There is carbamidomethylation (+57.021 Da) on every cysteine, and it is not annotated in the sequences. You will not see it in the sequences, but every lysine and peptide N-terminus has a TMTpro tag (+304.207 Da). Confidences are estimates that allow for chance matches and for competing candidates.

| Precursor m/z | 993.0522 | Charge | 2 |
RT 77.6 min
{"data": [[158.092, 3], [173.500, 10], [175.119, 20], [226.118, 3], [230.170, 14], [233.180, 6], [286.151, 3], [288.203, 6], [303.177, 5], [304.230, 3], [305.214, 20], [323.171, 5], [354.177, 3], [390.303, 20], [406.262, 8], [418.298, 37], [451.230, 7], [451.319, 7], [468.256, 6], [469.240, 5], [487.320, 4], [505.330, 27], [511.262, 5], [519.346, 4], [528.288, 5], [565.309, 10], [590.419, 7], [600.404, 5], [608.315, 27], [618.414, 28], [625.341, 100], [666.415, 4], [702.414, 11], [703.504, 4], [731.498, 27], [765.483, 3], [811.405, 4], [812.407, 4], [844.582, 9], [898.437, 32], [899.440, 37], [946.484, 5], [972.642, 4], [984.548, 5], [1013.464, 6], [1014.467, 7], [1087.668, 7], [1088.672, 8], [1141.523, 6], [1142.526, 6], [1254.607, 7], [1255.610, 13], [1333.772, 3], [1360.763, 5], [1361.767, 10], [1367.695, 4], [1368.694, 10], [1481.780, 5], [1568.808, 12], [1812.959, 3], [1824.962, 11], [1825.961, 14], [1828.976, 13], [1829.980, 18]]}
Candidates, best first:
- LSLLLQDSGEPPQQR	high, 99%
PTMs: only the fixed ones | Elemental formula: C80[13C]7H146N22[15N]2O28 | Precursor mass error: -0.8 ppm | Matched intensity: 71% | Cleavages seen: 12 of 14 | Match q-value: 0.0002 | Protein match: Cadherin-15 (Cdh15, Q75NI5) | Location: 556-570 | Stretches of unproven order: G9-E10, P12-Q13
Explained peaks: 158.092 = y1-NH3 | 175.119 = y1 | 226.118 = internal-PQ | 286.151 = y2-NH3 | 303.177 = y2 | 305.214 = whole tag | 323.171 = internal-PPQ | 354.177 = internal-PQQ | 390.303 = a1 | 418.298 = b1 | 451.230 = internal-PPQQ | 487.320 = b2-H2O | 505.330 = b2 | 511.262 = y4-NH3 | 528.288 = y4 | 590.419 = a3 | 600.404 = b3-H2O | 608.315 = y5-NH3 | 618.414 = b3 | 625.341 = y5 | 703.504 = a4 | 731.498 = b4 | 811.405 = y7 | 812.407 = y7 13C | 844.582 = b5 | 898.437 = y8 | 899.440 = y8 13C | 972.642 = b6 | 984.548 = p-NH3^2 | 1013.464 = y9 | 1014.467 = y9 13C | 1087.668 = b7 | 1088.672 = b7 13C | 1141.523 = y10 | 1142.526 = y10 13C | 1254.607 = y11 | 1360.763 = b10 | 1367.695 = y12

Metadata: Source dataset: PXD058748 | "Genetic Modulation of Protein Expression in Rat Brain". Sampled organism(s): Rattus norvegicus. Sample conditions: material: whole brain. Proteolysis was carried out with trypsin. The peptide ions were fragmented by HCD; the mass spectrometer was Orbitrap Fusion.